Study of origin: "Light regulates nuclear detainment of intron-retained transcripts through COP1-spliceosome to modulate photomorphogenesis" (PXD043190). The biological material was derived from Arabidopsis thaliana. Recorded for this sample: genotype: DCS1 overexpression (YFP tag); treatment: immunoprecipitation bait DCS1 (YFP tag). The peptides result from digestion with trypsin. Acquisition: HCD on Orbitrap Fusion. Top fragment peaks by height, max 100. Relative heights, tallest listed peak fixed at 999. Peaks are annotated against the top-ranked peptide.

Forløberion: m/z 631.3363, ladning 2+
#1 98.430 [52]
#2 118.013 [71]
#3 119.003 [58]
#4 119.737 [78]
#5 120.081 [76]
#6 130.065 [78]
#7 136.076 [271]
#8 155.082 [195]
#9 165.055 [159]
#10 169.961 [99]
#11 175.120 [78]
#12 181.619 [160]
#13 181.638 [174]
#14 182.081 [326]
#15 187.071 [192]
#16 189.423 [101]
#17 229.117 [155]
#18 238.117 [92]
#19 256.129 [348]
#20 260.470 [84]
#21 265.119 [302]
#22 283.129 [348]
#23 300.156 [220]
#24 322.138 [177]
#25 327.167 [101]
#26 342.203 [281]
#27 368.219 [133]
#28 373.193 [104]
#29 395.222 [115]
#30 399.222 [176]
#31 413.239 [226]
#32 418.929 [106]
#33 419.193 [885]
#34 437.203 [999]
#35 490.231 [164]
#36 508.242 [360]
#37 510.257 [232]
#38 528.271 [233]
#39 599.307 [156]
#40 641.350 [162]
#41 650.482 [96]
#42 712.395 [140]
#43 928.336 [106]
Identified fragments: 182.081 -> y1 +Y, 283.129 -> y2 +T, 437.203 -> y4 +PG, 508.242 -> y5 +A, 187.071 -> b2 +EG, 300.156 -> b3 +I, 413.239 -> b4 +I, 528.271 -> b5 +D, 641.350 -> b6 +L, 265.119 -> y2-H2O, 322.138 -> y3-H2O, 419.193 -> y4-H2O, 490.231 -> y5-H2O, 510.257 -> b5-H2O, 155.082 -> internal PG, 229.117 -> internal ID, 238.117 -> internal PGT-H2O, 256.129 -> internal PGT, 327.167 -> internal APGT, 342.203 -> internal IID, 399.222 -> internal GIID, 136.076 -> immonium Y
Proposed peptide: EGIIDLLAPGTY
Confidence in the match: 99%
PTMs: none
Elemental formula: C58H92N12O19
Theoretical neutral mass: 1260.6602 Da
Mass error: -1.7 ppm
Backbone bonds with an ion: 9 of 11
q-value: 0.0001
Specificity: one end was not made by the enzyme